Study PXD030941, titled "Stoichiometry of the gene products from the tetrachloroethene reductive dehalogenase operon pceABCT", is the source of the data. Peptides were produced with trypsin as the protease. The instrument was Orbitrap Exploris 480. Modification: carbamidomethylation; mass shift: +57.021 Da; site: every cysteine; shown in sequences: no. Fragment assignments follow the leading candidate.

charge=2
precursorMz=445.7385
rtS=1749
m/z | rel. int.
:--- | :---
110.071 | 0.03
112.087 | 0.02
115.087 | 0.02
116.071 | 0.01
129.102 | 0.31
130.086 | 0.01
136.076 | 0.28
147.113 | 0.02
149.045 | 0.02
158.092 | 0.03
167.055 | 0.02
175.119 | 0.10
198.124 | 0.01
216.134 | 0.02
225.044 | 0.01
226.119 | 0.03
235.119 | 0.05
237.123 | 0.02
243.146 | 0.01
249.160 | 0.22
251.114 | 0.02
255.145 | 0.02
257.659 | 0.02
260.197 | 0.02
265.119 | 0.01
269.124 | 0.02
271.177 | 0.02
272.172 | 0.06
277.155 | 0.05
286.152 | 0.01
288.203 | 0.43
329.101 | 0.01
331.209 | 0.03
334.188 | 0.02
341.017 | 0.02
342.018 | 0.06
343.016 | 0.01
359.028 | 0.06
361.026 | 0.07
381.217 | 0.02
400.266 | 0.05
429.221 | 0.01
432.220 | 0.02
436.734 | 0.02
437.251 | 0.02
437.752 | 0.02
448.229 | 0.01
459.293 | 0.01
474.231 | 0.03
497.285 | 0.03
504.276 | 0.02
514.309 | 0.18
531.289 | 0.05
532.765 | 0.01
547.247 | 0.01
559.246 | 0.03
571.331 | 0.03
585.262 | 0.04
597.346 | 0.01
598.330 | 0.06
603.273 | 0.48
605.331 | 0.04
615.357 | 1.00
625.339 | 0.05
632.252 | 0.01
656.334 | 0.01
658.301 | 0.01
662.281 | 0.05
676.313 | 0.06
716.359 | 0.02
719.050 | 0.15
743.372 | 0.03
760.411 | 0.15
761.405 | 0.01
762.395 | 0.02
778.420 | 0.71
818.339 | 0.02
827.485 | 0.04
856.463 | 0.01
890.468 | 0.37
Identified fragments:
175.12,y_1
288.20,y_2
504.28,y_4
605.33,y_5
381.22,y_6²⁺
286.15,b_2
603.27,b_5
716.36,b_6
158.09,y_1-NH3
271.18,y_2-NH3
269.12,b_2-NH3
585.26,b_5-H2O
436.73,p-H2O²⁺
890.47,p
474.23,int. RTTD
112.09,imm(R-NH3)
Ranking:
#1 ERTTDLR [98%]
Modified residues: none
Theoretical neutral mass: 889.4617 Da
Mass error: +0.8 ppm
Share of listed intensity explained: 27%
Neutral mass: 889.462 Da